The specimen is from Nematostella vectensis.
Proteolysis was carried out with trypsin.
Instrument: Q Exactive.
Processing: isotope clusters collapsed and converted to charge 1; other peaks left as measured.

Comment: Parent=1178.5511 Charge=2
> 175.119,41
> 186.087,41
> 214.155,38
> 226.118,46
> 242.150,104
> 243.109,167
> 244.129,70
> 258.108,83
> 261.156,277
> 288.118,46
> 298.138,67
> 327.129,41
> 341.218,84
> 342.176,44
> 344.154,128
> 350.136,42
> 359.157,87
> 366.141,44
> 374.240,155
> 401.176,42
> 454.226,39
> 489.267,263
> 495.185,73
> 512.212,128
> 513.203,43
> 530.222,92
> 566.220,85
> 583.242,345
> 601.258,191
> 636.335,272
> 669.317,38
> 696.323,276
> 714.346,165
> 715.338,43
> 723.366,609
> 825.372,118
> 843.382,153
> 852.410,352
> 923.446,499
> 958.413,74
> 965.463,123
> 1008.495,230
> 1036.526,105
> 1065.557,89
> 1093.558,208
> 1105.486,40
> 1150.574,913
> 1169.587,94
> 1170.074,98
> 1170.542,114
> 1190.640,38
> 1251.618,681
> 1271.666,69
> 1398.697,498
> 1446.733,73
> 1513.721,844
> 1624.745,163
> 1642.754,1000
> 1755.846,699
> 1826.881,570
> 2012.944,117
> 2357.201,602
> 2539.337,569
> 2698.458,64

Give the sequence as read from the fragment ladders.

With a charge of 2+, the precursor at m/z 1178.5511 amounts to 2355.088 Da as a neutral molecule.

y ladder (C-terminus first), start = water + proton (19.018):
y2 261.156: +242.138 = possibly E + L/I, or K + N (order not shown)
y3 374.240: +113.084 = L/I
y4 489.267: +115.027 = D
y5 636.335: +147.068 = F
y6 723.366: +87.031 = S
y7 852.410: +129.044 = E
y8 923.446: +71.036 = A
y9 1036.526: +113.080 = L/I
y10 1093.558: +57.032 = G
y11 1150.574: +57.016 = G
y12 1251.618: +101.044 = T
y13 1398.697: +147.079 = F
y14 1513.721: +115.024 = D
y15 1642.754: +129.033 = E
y16 1755.846: +113.092 = L/I
y17 1826.881: +71.035 = A
y ion 2012.944: +186.063 = possibly W, or A + D, or E + G (order not shown)
Whole peptide (MH+) minus the last y ion: 343.15 = an unread stretch

In the b series, reading runs from the N-terminus and begins at a proton (1.007):
b ion 243.109: +242.102 = possibly N + Q (order not shown)
b ion 344.154: +101.045 = T
b ion 401.176: +57.022 = G
b ion 530.222: +129.046 = E
b ion 601.258: +71.036 = A
b ion 714.346: +113.088 = L/I
b ion 843.382: +129.036 = E
b ion 958.413: +115.031 = D
b ion 1105.486: +147.073 = F

Combined: [242.102 Da]TGEALEDFTGGLAESFDL[242.138 Da]. These steps give only the mass of each gap. Read L as L or I.

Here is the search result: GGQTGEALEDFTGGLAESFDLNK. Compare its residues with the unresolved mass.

The gap of 242.102 is GGQ, calculated 242.102.
The gap of 242.138 is NK, calculated 242.138.
Peptide mass: 2355.087 Da (calculated).

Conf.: 99%
Interpreted peaks: y(2) 261.156, y(3) 374.240, y(4) 489.267, y(5) 636.335, y(6) 723.366, y(7) 852.410, y(8) 923.446, y(9) 1036.526, y(10) 1093.558, y(11) 1150.574, y(12) 1251.618, y(13) 1398.697, y(14) 1513.721, y(15) 1642.754, y(16) 1755.846, y(17) 1826.881, y(19) 2012.944, b(3) 243.109, b(4) 344.154, b(5) 401.176, b(6) 530.222, b(7) 601.258, b(8) 714.346, b(9) 843.382, b(10) 958.413, b(11) 1105.486, y(2)-NH3 244.129, y(15)-H2O 1624.745, b(4)-NH3 327.129, b(6)-H2O 512.212, b(7)-H2O 583.242, b(8)-H2O 696.323, b(9)-H2O 825.372, internal-GQ 186.087, internal-GLA 242.150, internal-GEA 258.108, internal-TGE 288.118, internal-SFD 350.136, internal-TGEA 359.157